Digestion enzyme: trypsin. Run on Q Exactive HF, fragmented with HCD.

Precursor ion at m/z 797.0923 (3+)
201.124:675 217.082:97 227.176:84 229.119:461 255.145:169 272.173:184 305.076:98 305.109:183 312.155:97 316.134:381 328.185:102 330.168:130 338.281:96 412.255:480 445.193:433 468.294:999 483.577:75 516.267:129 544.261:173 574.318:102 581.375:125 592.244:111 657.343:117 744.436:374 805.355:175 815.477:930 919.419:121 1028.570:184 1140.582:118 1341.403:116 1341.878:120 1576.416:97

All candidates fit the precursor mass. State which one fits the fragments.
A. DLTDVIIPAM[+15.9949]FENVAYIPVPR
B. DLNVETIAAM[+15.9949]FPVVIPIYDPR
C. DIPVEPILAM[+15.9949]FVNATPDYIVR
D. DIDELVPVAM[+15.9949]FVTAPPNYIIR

It is A, DLTDVIIPAM[+15.9949]FENVAYIPVPR. b and y ions matched: 11 for A, 2 for B, 2 for C and 1 for D.

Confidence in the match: 0.99
Assigned peaks: 272.173 is y2 +PR, 468.294 is y4 +PV, 581.375 is y5 +I, 744.436 is y6 +Y, 815.477 is y7 +A, 1028.570 is y9 +NV, 229.119 is b2 +DL, 330.168 is b3 +T, 445.193 is b4 +D, 544.261 is b5 +V, 657.343 is b6 +I, 255.145 is y2-NH3, 1140.582 is y10-NH3, 312.155 is b3-H2O, 201.124 is a2, 516.267 is a5, 217.082 is internal TD, 227.176 is internal II, 316.134 is internal PAM[+15.9949], 328.185 is internal DVI, 592.244 is internal PAM[+15.9949]FE